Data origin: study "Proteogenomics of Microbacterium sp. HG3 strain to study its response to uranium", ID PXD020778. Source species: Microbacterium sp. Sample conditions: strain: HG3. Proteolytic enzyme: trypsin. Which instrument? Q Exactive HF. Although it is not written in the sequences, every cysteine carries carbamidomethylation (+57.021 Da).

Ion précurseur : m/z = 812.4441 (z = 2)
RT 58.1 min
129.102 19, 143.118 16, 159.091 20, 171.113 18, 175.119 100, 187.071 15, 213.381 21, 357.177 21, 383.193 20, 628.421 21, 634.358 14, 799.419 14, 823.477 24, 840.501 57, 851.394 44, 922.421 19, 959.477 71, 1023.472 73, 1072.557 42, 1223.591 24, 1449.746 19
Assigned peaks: y1 +R at 175.119 | y5 at 628.421 | y7 +PD at 840.501 | y12^2+ at 634.358 | b2 +GL at 171.113 | b4 +AD at 357.177 | b15 at 1449.746 | y7-17 at 823.477 | a2 at 143.118
Proposed sequence: GLADAGLADPDRIAIR
Posterior probability: 90%
Mods: none | Error: -0.2 ppm | Bonds covered: 5 of 15 | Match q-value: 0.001 | Observed mass: 1622.874 Da
Likely also present: EGITSITASM(ox)IEEAR/2 at m/z 812.40, with b2 at 187.071 | y7 at 851.394 | y8 at 922.421 | y9 at 1023.472 | y11 at 1223.591